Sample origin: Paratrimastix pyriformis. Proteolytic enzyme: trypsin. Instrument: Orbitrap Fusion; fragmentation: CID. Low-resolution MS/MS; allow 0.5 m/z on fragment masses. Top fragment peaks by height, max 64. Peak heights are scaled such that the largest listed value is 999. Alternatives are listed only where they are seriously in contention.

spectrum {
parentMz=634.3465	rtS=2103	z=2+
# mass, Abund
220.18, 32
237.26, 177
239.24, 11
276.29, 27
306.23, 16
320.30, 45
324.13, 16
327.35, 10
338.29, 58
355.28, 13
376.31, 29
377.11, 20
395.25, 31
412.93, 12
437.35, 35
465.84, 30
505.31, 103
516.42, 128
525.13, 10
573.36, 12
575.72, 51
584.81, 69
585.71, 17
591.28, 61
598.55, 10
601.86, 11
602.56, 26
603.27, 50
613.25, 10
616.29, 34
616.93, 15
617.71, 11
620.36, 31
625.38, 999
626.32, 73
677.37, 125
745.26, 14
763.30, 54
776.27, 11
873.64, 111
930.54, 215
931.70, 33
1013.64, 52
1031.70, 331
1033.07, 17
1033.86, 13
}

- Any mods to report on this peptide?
  Yes. Reportable: a TMT 6/10/11-plex tag on K10.

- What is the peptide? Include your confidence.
  VHTGPVGDEK[+229.1629]
Assignment confidence: high, 99%

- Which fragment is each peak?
  376.31 y1, 505.31 y2, 620.36 y3, 677.37 y4, 873.64 y6, 437.35 y6 2+, 930.54 y7, 465.84 y7 2+, 1031.70 y8, 516.42 y8 2+, 584.81 y9 2+, 237.26 b2, 338.29 b3, 395.25 b4, 591.28 b6, 763.30 b8, 603.27 y3-NH3, 1013.64 y8-H2O, 220.18 b2-NH3, 320.30 b3-H2O, 625.38 p-H2O 2+, 931.70 y7 13C

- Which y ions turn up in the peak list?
  y1, y2, y3, y4, y6, y7, y8 and y9.

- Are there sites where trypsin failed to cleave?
  Count: 0.